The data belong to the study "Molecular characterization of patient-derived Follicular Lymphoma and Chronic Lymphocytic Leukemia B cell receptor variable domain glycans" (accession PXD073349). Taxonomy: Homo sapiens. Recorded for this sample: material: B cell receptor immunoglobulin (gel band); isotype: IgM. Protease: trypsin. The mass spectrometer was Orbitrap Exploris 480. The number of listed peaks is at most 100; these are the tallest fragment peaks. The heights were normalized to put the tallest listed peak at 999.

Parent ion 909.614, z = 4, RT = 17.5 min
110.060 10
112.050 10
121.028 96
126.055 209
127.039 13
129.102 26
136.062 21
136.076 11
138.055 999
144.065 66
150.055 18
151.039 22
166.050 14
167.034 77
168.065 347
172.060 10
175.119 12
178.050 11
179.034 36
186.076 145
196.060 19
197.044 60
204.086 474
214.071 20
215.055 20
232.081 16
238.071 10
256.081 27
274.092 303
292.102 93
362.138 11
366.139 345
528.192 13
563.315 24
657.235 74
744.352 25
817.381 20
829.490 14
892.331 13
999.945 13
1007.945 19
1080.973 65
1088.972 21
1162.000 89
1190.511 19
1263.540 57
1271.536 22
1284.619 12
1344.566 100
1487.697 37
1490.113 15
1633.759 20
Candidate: YKN(HexNAc4Hex5Fuc1NeuAc2)NSDISSTR (high, 90%)
PTMs: an N-glycan of composition HexNAc4Hex5Fuc1NeuAc2 on N3
Monoisotopic mass: 3634.4409 Da
Backbone bonds with an ion: 2 of 10
Neutral mass: 3634.427 Da
Order taken from the database: Y1-D6, I7-T10
Peaks accounted for: HexNAc fragment 138.055; HexNAc 204.086; HexNAc-2H2O 168.065; HexHexNAc 366.139; NeuAc-H2O 274.092; HexNAc-H2O 186.076; NeuAc 292.102; HexHexNAcNeuAc 657.235; HexNAc fragment 144.065; Y1+ 1487.697; Y1++ 744.352; y5+ 563.315; Y5++ 1088.972; Y1+Fuc+ 1633.759; b7-H2O+ 817.381; Y4++ 1007.945; Hex2HexNAc 528.192; y1+ 175.119; Y0+ 1284.619; imm(Y) 136.076